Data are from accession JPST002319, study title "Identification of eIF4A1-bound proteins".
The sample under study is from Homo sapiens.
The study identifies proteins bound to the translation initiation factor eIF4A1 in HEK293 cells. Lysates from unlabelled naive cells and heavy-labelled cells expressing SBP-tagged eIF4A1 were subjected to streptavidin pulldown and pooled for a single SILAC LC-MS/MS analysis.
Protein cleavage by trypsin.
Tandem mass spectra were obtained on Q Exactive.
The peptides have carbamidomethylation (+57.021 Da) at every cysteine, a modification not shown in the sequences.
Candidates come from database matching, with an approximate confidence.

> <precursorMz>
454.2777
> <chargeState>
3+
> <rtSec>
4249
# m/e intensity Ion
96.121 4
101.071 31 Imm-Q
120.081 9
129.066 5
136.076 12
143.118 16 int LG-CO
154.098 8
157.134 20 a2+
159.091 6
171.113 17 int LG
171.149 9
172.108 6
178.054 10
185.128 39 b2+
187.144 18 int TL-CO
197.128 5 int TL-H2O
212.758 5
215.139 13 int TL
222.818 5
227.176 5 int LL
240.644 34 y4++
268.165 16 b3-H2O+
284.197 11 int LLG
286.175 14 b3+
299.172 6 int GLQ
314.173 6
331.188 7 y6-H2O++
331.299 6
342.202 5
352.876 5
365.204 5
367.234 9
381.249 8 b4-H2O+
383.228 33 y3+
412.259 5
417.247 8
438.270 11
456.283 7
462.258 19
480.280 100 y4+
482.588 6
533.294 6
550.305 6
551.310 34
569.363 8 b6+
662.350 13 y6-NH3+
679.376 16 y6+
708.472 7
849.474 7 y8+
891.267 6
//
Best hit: LATLLGLQAPPTR[+10.0083]
Conf.: 0.99
Also possible: none in contention
Precursor mass error: -0.1 ppm | Share of listed intensity explained: 66% | Bond coverage: 7 of 12 | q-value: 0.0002 | Organism: Homo sapiens | Observed mass: 1359.811 Da | Order not shown by the fragments: L1-A2, Q8-A9, P11-R13